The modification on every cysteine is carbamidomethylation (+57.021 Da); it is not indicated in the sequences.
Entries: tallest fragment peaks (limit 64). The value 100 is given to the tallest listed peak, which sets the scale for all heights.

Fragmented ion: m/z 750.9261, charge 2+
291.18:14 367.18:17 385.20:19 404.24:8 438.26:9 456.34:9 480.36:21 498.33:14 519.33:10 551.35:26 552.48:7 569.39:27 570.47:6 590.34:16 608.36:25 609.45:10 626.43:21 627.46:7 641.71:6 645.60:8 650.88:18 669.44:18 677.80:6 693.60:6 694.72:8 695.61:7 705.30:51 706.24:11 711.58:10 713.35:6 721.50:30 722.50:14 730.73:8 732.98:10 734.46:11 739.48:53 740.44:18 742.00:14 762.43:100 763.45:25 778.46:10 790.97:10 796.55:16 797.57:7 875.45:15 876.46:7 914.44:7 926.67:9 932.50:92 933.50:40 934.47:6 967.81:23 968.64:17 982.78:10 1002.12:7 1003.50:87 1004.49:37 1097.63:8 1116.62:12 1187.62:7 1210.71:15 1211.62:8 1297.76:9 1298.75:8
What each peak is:
- 291.18: y3+ +SGK
- 404.24: y4+ +L
- 519.33: y5+ +D
- 590.34: y6+ +A
- 705.30: y7+ +D
- 762.43: y8+ +G
- 875.45: y9+ +L
- 438.26: y9++
- 932.50: y10+ +G
- 1003.50: y11+ +A
- 1116.62: y12+ +I
- 1187.62: y13+ +A
- 650.88: y14++ +L
- 385.20: b4+
- 498.33: b5+ +I
- 569.39: b6+ +A
- 626.43: b7+ +G
- 739.48: b8+ +L
- 796.55: b9+ +G
- 1097.63: b12+ +DAD
- 1210.71: b13+ +L
- 1297.76: b14+ +S
- 914.44: y10-H2O+
- 367.18: b4-H2O+
- 480.36: b5-H2O+
- 551.35: b6-H2O+
- 608.36: b7-H2O+
- 721.50: b8-H2O+
- 778.46: b9-H2O+
- 742.00: prec-H2O++
- 552.48: b6-H2O+ M+1
- 570.47: b6+ M+1
- 609.45: b7-H2O+ M+1
- 627.46: b7+ M+1
- 706.24: y7+ M+1
- 722.50: b8-H2O+ M+1
- 740.44: b8+ M+1
- 763.45: y8+ M+1
- 797.57: b9+ M+1
- 876.46: y9+ M+1
- 933.50: y10+ M+1
- 1004.49: y11+ M+1
- 1211.62: b13+ M+1
- 1298.75: b14+ M+1
Match: SILAIAGLGDADLSGK
Probability correct: 0.99
Calculated monoisotopic mass: 1499.8195 Da
Precursor error: +12.1 ppm
Share of listed intensity explained: 84%
Bonds covered: 13 of 15
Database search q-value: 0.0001
Precursor neutral mass: 1499.838 Da
Order not shown by the fragments: S1-I2, G15-K16

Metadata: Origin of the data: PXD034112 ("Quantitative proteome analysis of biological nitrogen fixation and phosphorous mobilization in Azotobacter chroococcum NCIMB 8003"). Recorded for this sample: organism: Azotobacter chroococcum; strain: NCIMB 8003; material: cells. The digesting enzyme was trypsin. The instrument was Orbitrap Fusion, and the fragmentation method was CID. Fragment m/z values are accurate only to about 0.5.